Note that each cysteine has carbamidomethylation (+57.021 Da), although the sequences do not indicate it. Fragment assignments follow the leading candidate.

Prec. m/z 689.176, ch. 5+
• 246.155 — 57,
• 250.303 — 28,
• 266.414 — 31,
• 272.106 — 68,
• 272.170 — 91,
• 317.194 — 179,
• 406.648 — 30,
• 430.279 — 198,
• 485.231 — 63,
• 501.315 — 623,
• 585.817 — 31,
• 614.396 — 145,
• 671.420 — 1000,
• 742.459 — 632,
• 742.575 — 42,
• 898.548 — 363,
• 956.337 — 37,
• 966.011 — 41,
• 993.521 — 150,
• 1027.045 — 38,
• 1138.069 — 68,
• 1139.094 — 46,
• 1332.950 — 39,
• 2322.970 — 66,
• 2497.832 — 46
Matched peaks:
y2	246.155
y3	317.194
y4	430.279
b5	485.231
y5	501.315
y6	614.396
y7	671.420
y8	742.459
y10	898.548
b19^2	993.521
b22^2	1138.069
Assignment: AAQDVEAIKAEADRAYLIGMTGIGVGVAGIAIAAR (confidence 90%)
Modifications: none; Formula: C150H253N43O47S; Calculated monoisotopic mass: 3440.8450 Da; Share of listed intensity explained: 85%; Bond coverage: 11 of 34; Organism: Nitrososphaera viennensis; Observed mass: 3440.844 Da

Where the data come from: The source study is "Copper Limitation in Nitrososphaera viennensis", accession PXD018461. In terms of species, the sample is from Nitrososphaera viennensis EN76. The sample: strain: EN76; material: cells; treatment: copper limitation (TETA chelator); time: 13 days; extract: TRIzol protein extract. Digestion was done with trypsin. Spectra were acquired on Q Exactive Plus. Multiply charged fragments may be listed at their singly charged m/z, since the data were charge-deconvoluted.